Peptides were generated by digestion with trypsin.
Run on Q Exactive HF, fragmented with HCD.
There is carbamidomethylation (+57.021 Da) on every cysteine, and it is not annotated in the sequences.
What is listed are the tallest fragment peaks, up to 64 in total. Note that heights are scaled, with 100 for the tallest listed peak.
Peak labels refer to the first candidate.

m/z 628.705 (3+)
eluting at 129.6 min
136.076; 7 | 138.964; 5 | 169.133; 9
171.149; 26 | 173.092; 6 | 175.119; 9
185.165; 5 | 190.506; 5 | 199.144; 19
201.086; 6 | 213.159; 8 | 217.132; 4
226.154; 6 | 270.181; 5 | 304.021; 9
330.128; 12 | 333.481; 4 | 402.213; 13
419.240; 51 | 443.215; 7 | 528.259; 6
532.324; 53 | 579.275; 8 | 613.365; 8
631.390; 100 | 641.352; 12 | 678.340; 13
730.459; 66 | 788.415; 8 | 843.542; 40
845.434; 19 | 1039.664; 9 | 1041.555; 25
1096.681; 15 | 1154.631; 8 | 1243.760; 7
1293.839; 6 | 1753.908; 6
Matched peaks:
| m/z | ion |
|---|---|
| 171.149 | a2+ |
| 173.092 | internal AE-CO |
| 175.119 | y1+ |
| 185.165 | internal VL-CO |
| 199.144 | b2+ |
| 201.086 | internal AE |
| 213.159 | internal VL |
| 270.181 | b3+ |
| 330.128 | internal AEE |
| 402.213 | y3-NH3+ |
| 419.240 | y3+ |
| 443.215 | internal AEEI |
| 528.259 | b5+ |
| 532.324 | y4+ |
| 631.390 | y5+ |
| 641.352 | b6+ |
| 730.459 | y6+ |
| 788.415 | b7+ |
| 843.542 | y7+ |
| 845.434 | b8+ |
| 1039.664 | y9+ |
| 1041.555 | b10+ |
| 1096.681 | y10+ |
| 1154.631 | b11+ |
| 1243.760 | y11+ |
Putative IDs:
#1 VVAEEIFGPVLVVLPFR, probability 99%
Modified residues: none; Molecular formula: C92H146N20O22; Intensity explained: 86%; Bond coverage: 12 of 16; Order not fixed by the main ion series: P9-V10, P15-F16